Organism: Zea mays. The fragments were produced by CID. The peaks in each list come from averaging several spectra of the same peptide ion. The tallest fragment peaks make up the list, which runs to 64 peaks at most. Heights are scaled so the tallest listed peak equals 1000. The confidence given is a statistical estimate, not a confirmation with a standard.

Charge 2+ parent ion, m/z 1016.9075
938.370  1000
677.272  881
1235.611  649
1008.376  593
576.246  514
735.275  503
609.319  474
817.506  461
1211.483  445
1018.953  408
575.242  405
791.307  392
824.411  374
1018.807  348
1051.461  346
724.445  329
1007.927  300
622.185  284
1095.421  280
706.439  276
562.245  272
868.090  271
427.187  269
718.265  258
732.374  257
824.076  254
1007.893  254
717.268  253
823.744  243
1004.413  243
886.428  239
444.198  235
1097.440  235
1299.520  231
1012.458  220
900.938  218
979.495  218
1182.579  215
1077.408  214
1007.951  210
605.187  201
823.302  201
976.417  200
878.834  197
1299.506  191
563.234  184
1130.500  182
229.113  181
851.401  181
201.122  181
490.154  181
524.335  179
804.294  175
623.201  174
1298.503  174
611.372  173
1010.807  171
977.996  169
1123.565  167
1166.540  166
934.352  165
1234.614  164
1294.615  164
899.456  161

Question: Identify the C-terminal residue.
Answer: Residue: lysine (K).

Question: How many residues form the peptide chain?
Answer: The peptide has 17 residues.

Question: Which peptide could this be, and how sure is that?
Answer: EFDDDLSC[+57.0215]IFNDDNADK
Match confidence: confident

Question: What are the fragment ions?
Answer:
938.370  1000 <y8+>
677.272  881 <y6+>
1235.611  649 <?>
1008.376  593 <parent-NH3++>
576.246  514 <?>
735.275  503 <b6+>
609.319  474 <?>
817.506  461 <?>
1211.483  445 <y10+>
1018.953  408 <?>
575.242  405 <?>
791.307  392 <y7+>
824.411  374 <?>
1018.807  348 <?>
1051.461  346 <y9+>
724.445  329 <?>
1007.927  300 <?>
622.185  284 <b5+>
1095.421  280 <b9+>
706.439  276 <?>
562.245  272 <y5+>
868.090  271 <?>
427.187  269 <?>
718.265  258 <?>
732.374  257 <?>
824.076  254 <?>
1007.893  254 <parent-H2O++>
717.268  253 <b6-H2O+>
823.744  243 <?>
1004.413  243 <?>
886.428  239 <?>
444.198  235 <?>
1097.440  235 <?>
1299.520  231 <y11+ 13C>
1012.458  220 <?>
900.938  218 <?>
979.495  218 <?>
1182.579  215 <?>
1077.408  214 <b9-H2O+>
1007.951  210 <?>
605.187  201 <?>
823.302  201 <?>
976.417  200 <?>
878.834  197 <y15++>
1299.506  191 <y11+ 13C>
563.234  184 <?>
1130.500  182 <?>
229.113  181 <?>
851.401  181 <?>
201.122  181 <?>
490.154  181 <?>
524.335  179 <?>
804.294  175 <b7-H2O+>
623.201  174 <?>
1298.503  174 <y11+>
611.372  173 <?>
1010.807  171 <?>
977.996  169 <?>
1123.565  167 <?>
1166.540  166 <?>
934.352  165 <?>
1234.614  164 <?>
1294.615  164 <?>
899.456  161 <?>

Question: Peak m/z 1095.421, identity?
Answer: At m/z 1095.421: b9+, corresponding to the first 9 residues (EFDDDLSCI), charge 1+.

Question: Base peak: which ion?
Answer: The peak at m/z 938.370 is assigned to y8+, which represents the last 8 residues (FNDDNADK), charge 1+.

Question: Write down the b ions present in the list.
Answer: b5, b6 and b9.

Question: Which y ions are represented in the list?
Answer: y5, y6, y7, y8, y9, y10, y11 and y15.